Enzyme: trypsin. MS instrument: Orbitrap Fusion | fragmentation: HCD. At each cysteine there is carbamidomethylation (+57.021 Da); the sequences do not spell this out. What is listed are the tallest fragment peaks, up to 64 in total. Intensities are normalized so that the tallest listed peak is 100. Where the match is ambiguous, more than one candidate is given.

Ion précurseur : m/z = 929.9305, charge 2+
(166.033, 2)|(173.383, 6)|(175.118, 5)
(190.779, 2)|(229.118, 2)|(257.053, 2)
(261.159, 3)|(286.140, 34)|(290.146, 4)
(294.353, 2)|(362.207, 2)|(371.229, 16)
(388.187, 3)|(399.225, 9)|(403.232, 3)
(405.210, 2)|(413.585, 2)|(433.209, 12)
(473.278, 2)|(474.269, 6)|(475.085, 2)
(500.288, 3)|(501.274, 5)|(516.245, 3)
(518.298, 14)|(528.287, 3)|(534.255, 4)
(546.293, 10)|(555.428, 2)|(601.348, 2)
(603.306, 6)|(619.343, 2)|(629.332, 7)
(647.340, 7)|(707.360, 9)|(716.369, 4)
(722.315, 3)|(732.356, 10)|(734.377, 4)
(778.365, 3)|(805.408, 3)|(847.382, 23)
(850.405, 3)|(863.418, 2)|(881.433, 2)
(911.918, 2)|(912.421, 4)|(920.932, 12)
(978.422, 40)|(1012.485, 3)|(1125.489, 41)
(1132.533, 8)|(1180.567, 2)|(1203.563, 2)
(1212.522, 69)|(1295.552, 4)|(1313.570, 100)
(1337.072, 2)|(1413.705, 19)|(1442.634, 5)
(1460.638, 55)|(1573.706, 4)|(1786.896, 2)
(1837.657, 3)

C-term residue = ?
R = arginine.

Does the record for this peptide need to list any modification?
No, none.

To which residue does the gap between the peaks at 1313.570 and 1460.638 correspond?
Gap 147.068: phenylalanine (F), residue mass 147.068.

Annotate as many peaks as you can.
175.118 -> y1+, 290.146 -> y2+, 403.232 -> y3+, 474.269 -> y4+, 603.306 -> y5+, 732.356 -> y6+, 847.382 -> y7+, 978.422 -> y8+, 1125.489 -> y9+, 1212.522 -> y10+, 1313.570 -> y11+, 1460.638 -> y12+, 1573.706 -> y13+, 286.140 -> b3+, 399.225 -> b4+, 546.293 -> b5+, 647.340 -> b6+, 734.377 -> b7+, 881.433 -> b8+, 1012.485 -> b9+, 1295.552 -> y11-H2O+, 1442.634 -> y12-H2O+, 722.315 -> y12-NH3++, 778.365 -> y13-H2O++, 528.287 -> b5-H2O+, 629.332 -> b6-H2O+, 716.369 -> b7-H2O+, 371.229 -> a4+, 518.298 -> a5+, 619.343 -> a6+, 920.932 -> precursor-H2O++, 229.118 -> int(DL), 261.159 -> int(LF), 362.207 -> int(LFT), 433.209 -> int(GDLF)

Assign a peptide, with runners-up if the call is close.
#1 LGDLFTSFMDEEAIDR (0.99)

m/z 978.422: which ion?
The peak at m/z 978.422 belongs to y8+, i.e. the last 8 residues (MDEEAIDR), charge 1+.

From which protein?
Neutral endopeptidase (pepO, A0A0D8FS07), residues 76 to 91.

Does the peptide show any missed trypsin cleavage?
No site was missed.

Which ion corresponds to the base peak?
Ion: y11+. m/z: 1313.570. Corresponds to the last 11 residues (TSFMDEEAIDR), charge 1+.